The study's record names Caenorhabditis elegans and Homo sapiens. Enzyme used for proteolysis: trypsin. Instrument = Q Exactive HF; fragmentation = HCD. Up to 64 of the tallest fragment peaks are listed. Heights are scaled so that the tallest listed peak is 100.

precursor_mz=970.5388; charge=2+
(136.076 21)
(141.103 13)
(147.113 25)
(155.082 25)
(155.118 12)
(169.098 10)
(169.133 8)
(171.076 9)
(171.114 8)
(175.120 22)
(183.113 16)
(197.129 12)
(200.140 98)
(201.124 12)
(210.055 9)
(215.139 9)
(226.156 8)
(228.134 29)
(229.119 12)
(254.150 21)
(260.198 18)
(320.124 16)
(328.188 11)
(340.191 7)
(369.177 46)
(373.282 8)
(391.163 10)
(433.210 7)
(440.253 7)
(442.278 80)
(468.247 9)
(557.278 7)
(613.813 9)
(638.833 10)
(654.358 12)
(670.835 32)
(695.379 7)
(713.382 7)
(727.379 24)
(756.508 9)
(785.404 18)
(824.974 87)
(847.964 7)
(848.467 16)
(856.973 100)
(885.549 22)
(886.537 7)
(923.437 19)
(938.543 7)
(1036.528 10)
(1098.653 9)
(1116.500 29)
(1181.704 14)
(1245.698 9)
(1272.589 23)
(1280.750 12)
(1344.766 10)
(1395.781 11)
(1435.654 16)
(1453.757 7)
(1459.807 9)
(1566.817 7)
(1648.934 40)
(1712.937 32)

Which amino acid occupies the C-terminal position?
That is lysine (K).

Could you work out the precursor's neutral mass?
The calculation (m/z − 1.00728) × 2 returns 1939.063 Da.

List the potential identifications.
* NIPGVDVM(+15.99)NVERLNLLK | high

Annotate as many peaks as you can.
  147.11 y_1
  200.14 a_2
  228.13 b_2
  254.15 internal PGV
  260.20 y_2
  369.18 internal PGVD
  373.28 y_3
  468.25 internal PGVDV
  670.84 b_12++
  695.38 b_7
  727.38 b_13++
  756.51 y_6
  824.97 y_15-CH4SO++
  847.96 y_15-H2O++
  848.47 y_15-NH3++
  856.97 y_15++
  885.55 y_7
  938.54 precursor-CH4SO++
  1098.65 y_9
  1181.70 y_10-CH4SO
  1245.70 y_10
  1344.77 y_11
  1453.76 b_13
  1459.81 y_12
  1648.93 y_15-CH4SO
  1712.94 y_15

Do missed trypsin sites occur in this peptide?
Missed cleavage count: 1; located after R12.

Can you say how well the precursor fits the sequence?
Referenced to the computed m/z of 970.5353, the error is +3.6 ppm.

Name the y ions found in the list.
y1, y2, y3, y6, y7, y9, y10, y11, y12 and y15.

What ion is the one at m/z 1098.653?
At m/z 1098.653: y_9, corresponding to the last 9 residues (NVERLNLLK), charge 1+.